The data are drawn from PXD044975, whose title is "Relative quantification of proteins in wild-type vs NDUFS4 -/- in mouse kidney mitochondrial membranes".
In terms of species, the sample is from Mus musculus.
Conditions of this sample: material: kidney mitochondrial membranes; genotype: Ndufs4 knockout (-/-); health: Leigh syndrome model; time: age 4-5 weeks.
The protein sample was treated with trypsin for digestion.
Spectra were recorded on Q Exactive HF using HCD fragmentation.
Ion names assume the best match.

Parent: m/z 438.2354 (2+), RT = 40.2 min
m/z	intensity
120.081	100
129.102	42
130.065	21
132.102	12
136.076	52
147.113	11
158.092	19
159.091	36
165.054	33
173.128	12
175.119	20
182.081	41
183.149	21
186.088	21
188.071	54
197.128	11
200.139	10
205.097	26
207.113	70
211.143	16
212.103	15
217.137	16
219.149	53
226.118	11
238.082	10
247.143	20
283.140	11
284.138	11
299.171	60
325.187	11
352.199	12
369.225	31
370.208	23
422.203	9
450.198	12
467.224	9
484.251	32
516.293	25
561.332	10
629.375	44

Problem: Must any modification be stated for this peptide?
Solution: No modification to report.

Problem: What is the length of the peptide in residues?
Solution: Residue count: 8.

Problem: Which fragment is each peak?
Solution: Imm-Y 136.08, a2 158.09, y1 182.08, b2 186.09, internal-ANP 283.14, b3 299.17, internal-NPL 325.19, b4-H2O 352.20, b4 370.21, b5-NH3 467.22, b5 484.25

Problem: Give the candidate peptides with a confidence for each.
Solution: NALANPLY
P(correct): 0.98
Not ruled out: nothing close

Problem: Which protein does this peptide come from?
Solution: Cytochrome b-c1 complex subunit 2, mitochondrial (Uqcrc2, Q9DB77), residues 184 to 191.

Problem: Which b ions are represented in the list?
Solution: b2, b3, b4 and b5.

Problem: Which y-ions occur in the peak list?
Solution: y1.

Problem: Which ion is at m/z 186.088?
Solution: Identity of m/z 186.088: b2 - the first 2 residues (NA), charge 1+.